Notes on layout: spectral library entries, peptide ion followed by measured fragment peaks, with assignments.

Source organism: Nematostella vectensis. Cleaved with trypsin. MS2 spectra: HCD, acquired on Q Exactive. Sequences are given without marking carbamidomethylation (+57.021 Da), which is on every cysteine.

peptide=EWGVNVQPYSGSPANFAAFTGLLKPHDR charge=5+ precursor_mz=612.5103
[213.160, 18]
[214.119, 8]
[219.080, 90]
[231.116, 10]
[233.129, 32]
[233.164, 8]
[247.074, 29]
[261.124, 8]
[270.181, 7]
[272.070, 9]
[283.140, 8] internal-PAN
[294.181, 15]
[298.121, 25] b2-H2O
[304.096, 29]
[312.229, 16]
[348.154, 8] internal-PYS
[355.139, 7] b3-H2O
[360.158, 7]
[401.083, 7]
[426.215, 15]
[454.208, 11] b4-H2O
[474.200, 8]
[492.210, 8] internal-PYSGS
[518.797, 11] y9++
[524.257, 46] y4
[570.328, 10]
[580.293, 8]
[585.650, 10] y16+++
[586.256, 21] b5
[587.267, 8]
[592.334, 16] y10++
[608.325, 12]
[608.572, 13]
[627.850, 30] y11++
[634.018, 10]
[652.350, 14] y5
[663.372, 23] y12++
[667.320, 19] b6-H2O
[685.342, 14]
[736.904, 14] y13++
[743.355, 18]
[749.381, 8] y21+++
[761.359, 12]
[765.434, 10] y6
[772.387, 44]
[793.924, 11] y14++
[813.385, 7] b7
[814.379, 28]
[817.900, 7]
[829.441, 8] y15++
[850.462, 21]
[877.967, 19] y16++
[888.467, 7]
[907.011, 7]
[913.447, 22]
[919.458, 18]
[935.540, 9] y8
[950.500, 13]
[951.017, 8]
[953.406, 9]
[976.475, 100]
[993.512, 18] y19++
[1012.516, 20]
[1036.588, 9] y9
Conf.: very high, 99%